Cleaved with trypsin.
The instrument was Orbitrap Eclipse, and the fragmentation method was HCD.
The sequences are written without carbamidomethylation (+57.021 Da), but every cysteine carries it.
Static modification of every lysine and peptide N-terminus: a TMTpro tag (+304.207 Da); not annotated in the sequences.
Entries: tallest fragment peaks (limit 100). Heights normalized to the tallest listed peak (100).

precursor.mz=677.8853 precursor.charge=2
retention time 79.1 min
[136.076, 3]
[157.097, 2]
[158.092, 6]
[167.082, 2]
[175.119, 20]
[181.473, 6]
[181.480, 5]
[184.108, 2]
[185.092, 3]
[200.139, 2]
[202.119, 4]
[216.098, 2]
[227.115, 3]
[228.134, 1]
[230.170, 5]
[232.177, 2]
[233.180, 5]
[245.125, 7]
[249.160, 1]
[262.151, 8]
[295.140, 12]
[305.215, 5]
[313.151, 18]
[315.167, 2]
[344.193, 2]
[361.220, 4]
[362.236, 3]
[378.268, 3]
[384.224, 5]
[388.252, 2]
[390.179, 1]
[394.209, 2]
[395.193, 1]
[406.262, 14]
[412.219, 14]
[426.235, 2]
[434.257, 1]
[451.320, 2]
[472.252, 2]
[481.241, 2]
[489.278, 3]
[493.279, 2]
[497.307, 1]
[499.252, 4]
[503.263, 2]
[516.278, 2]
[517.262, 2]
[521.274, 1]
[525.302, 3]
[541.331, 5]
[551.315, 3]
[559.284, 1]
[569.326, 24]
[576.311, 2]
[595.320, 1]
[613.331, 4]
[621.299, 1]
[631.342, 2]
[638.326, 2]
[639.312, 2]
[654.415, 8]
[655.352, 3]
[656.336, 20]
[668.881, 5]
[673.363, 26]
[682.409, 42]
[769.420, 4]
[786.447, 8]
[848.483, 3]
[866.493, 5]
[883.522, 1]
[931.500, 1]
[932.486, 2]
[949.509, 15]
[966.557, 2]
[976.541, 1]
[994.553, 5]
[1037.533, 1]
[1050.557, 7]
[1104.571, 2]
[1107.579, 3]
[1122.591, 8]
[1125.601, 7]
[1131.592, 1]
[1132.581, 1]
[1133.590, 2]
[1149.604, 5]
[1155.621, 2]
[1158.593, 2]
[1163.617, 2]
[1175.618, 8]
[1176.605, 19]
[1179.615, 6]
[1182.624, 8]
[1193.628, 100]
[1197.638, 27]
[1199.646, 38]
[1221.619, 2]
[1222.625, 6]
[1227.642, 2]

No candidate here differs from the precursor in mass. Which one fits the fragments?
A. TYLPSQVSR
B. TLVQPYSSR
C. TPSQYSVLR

Option A. b and y ions that find a matching peak: 13 for A, 4 for B and 3 for C.

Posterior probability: 0.99
Peak labels: 682.409 (b(3)); 673.363 (y(6)); 569.326 (b(2)); 656.336 (y(6)-NH3); 175.119 (y(1)); 313.151 (int(PSQ)); 949.509 (y(8)); 412.219 (int(PSQV)); 406.262 (b(1)); 295.140 (int(PSQ-H2O)); 262.151 (y(2)); 786.447 (y(7)); 654.415 (a(3)); 245.125 (y(2)-NH3); 158.092 (y(1)-NH3); 305.215 (tag ion); 866.493 (b(5)); 668.881 (parent-H2O++); 994.553 (b(6)); 541.331 (a(2)); 361.220 (y(3)); 769.420 (y(7)-NH3); 499.252 (int(PSQVS)); 551.315 (b(2)-H2O); 489.278 (y(4)); 848.483 (b(5)-H2O); 136.076 (Imm-Y); 378.268 (a(1)); 655.352 (y(6)-H2O); 1163.617 (b(8)-NH3); 576.311 (y(5)); 932.486 (y(8)-NH3); 426.235 (int(LPSQ)); 472.252 (y(4)-NH3); 315.167 (int(SQV)); 344.193 (y(3)-NH3); 966.557 (a(6)); 559.284 (y(5)-NH3); 931.500 (y(8)-H2O); 976.541 (b(6)-H2O)